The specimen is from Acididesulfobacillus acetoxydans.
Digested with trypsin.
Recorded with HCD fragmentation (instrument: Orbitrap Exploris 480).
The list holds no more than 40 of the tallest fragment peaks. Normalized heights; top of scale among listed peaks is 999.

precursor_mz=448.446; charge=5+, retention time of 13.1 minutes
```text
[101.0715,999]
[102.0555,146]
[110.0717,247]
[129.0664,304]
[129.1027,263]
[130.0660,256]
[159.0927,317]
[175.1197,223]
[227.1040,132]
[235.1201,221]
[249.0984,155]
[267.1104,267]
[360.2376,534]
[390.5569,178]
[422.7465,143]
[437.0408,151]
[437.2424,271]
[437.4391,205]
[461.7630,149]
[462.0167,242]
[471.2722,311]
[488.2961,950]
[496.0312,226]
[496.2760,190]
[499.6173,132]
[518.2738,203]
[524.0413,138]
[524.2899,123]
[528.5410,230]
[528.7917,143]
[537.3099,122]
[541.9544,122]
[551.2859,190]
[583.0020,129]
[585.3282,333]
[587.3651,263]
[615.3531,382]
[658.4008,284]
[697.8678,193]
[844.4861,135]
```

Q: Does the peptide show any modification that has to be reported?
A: No, nothing to report.

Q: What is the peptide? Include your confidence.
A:
#1 GAEHPHLAQKPEVWAVQGKR [0.99]

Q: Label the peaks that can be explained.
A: 175.1197 [y1]; 360.2376 [y3]; 488.2961 [y4]; 587.3651 [y5]; 658.4008 [y6]; 844.4861 [y7]; 422.7465 [y7^2+]; 585.3282 [y10^2+]; 390.5569 [y10^3+]; 499.6173 [y13^3+]; 537.3099 [y14^3+]; 583.0020 [y15^3+]; 615.3531 [y16^3+]; 437.0408 [y19^5+]; 129.0664 [b2]; 697.8678 [b13^2+]; 551.2859 [b15^3+]; 471.2722 [y4-NH3]; 101.0715 [a2]; 227.1040 [internal-PE]; 235.1201 [internal-HP]; 249.0984 [internal-EH-H2O]; 267.1104 [internal-EH]; 102.0555 [imm. E]; 110.0717 [imm. H]; 159.0927 [imm. W]; 437.2424 [y19^5+ M+1]; 437.4391 [y19^5+ M+2]